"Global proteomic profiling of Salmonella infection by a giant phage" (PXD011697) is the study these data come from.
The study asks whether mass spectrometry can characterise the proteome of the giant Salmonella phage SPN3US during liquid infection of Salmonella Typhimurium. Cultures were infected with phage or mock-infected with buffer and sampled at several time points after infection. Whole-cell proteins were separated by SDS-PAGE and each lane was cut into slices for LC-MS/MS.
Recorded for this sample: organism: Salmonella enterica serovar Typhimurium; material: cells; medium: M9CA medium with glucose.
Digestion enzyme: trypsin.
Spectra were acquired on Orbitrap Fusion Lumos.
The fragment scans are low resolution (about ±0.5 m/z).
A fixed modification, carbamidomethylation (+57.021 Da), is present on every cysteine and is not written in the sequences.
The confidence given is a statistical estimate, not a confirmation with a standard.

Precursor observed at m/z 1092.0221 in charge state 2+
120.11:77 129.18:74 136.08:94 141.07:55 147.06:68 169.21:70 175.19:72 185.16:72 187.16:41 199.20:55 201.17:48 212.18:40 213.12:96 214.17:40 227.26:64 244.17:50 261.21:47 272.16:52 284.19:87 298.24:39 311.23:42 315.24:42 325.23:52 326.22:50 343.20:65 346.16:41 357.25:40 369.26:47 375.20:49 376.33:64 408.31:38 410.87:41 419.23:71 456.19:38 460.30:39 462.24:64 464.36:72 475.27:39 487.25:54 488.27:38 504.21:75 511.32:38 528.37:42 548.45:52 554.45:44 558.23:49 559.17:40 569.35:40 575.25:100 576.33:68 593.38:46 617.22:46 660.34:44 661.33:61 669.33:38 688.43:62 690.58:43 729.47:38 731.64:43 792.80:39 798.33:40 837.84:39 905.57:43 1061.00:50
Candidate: APDYQITDIDLTFDLDAEK (confidence 90%)
Elemental formula: C97H147N21O36
Theoretical neutral mass: 2182.0318 Da
Explained intensity: 20%
Bond coverage: 5 of 18
Fragment ions:
y1	147.06
y4	462.24
b2	169.21
b3	284.19
b6	688.43
a2	141.07
y5 or b5	575.25
Imm-F	120.11
Imm-Y	136.08